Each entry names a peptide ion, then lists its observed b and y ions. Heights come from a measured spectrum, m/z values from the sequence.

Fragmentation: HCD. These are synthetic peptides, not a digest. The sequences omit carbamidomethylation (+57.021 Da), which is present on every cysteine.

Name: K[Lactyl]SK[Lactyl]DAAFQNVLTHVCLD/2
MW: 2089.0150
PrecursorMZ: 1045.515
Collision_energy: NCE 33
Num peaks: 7
288.16 79 b2
488.27 55 b3
603.30 66 b4
744.33 100 y6
892.44 25 b7
1134.54 26 b9
1233.61 26 b10

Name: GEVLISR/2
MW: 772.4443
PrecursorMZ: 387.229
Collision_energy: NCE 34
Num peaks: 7
175.12 82 y1
187.07 61 b2
262.15 30 y2
286.14 14 b3
375.24 71 y3
488.32 100 y4
587.39 62 y5

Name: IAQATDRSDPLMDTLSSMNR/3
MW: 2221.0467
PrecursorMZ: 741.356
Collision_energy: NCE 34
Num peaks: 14
175.12 100 y1
185.13 4 b2
289.16 5 y2
420.20 5 y3
507.23 12 y4
528.26 22 b10++
584.28 8 y10++
594.27 15 y5
707.35 10 y6
808.40 16 y7
923.43 23 y8
1055.51 5 b10
1167.55 5 y10
1264.60 7 y11

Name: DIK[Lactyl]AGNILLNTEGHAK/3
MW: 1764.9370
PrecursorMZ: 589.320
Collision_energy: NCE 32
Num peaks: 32
147.11 25 y1
218.15 7 y2
229.12 50 b2
250.64 2 b4++
321.66 3 y6++
336.17 2 b6++
355.21 16 y3
378.69 6 y7++
412.23 34 y4
429.23 45 b3
435.23 17 y8++
449.26 4 b8++
491.77 1 y9++
505.80 2 b9++
541.27 25 y5
557.29 9 b5
605.33 1 y11++
613.34 2 b11++
633.84 7 y12++
642.32 37 y6
671.34 29 b6
677.86 1 b12++
756.36 100 y7
769.42 23 y14++
784.42 61 b7
825.96 1 y15++
869.45 92 y8
897.50 10 b8
982.53 47 y9
1095.62 5 y10
1266.68 3 y12
1337.72 4 y13

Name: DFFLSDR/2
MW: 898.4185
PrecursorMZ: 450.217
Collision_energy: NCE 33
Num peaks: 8
175.12 42 y1
263.10 29 b2
290.15 4 y2
319.17 1 y5++
377.18 46 y3
410.17 1 b3
490.26 76 y4
637.33 100 y5

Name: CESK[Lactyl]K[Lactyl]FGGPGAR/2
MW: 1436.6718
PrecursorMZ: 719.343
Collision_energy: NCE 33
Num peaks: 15
175.12 18 y1
246.16 3 y2
303.18 2 y3
400.23 18 y4
431.23 1 y8++
457.25 17 y5
514.27 68 y6
531.29 4 y9++
574.81 1 y10++
661.34 100 y7
861.46 80 y8
981.43 1 b7
1061.57 23 y9
1148.61 78 y10
1277.65 8 y11

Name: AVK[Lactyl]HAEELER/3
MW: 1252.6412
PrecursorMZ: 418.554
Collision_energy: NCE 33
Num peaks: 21
171.11 8 b2
175.12 46 y1
209.13 1 y3++
254.65 4 b4++
290.17 1 b5++
304.16 12 y2
371.23 5 b3
417.25 21 y3
419.21 9 b7++
442.22 57 y7++
508.29 6 b4
542.28 29 y8++
546.29 27 y4
579.32 4 b5
591.81 2 y9++
675.33 32 y5
708.37 2 b6
746.37 100 y6
837.41 1 b7
883.43 42 y7
1083.54 1 y8

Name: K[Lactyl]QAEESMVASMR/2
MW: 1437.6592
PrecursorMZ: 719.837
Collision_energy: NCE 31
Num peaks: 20
175.12 73 y1
306.16 7 y2
329.18 49 b2
393.19 13 y3
400.22 20 b3
464.23 15 y4
488.23 9 b8++
520.23 3 y9++
529.26 10 b4
563.30 13 y5
658.30 7 b5
694.34 13 y6
781.37 22 y7
876.38 1 b7
910.41 32 y8
975.45 1 b8
1039.45 38 y9
1046.48 3 b9
1110.49 100 y10
1238.55 14 y11

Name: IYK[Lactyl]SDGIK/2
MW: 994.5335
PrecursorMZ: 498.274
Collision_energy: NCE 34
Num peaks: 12
147.11 18 y1
260.20 3 y2
277.15 6 b2
317.22 32 y3
360.20 4 y6++
432.25 12 y4
441.73 18 y7++
477.27 5 b3
519.28 54 y5
719.39 100 y6
736.35 4 b6
882.46 90 y7

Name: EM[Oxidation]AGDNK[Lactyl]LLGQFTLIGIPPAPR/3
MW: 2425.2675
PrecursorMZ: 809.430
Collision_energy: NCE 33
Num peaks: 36
175.12 3 y1
220.63 2 y4++
269.16 16 y5++
272.17 8 y2
277.09 3 b2
343.21 1 y3
348.12 2 b3
405.14 1 b4
417.67 6 b7++
440.26 12 y4
474.21 5 b8++
520.17 1 b5
530.75 5 b9++
537.31 100 y5
559.26 2 b10++
623.29 1 b11++
634.21 2 b6
650.40 12 y6
696.83 2 b12++
707.42 65 y7
747.35 2 b13++
820.50 36 y8
834.33 11 b7
933.59 13 y9
947.41 13 b8
1034.64 13 y10
1060.50 10 b9
1117.52 4 b10
1181.70 7 y11
1245.58 5 b11
1309.76 1 y12
1366.78 4 y13
1392.65 1 b12
1479.87 2 y14
1493.69 1 b13
1606.78 1 b14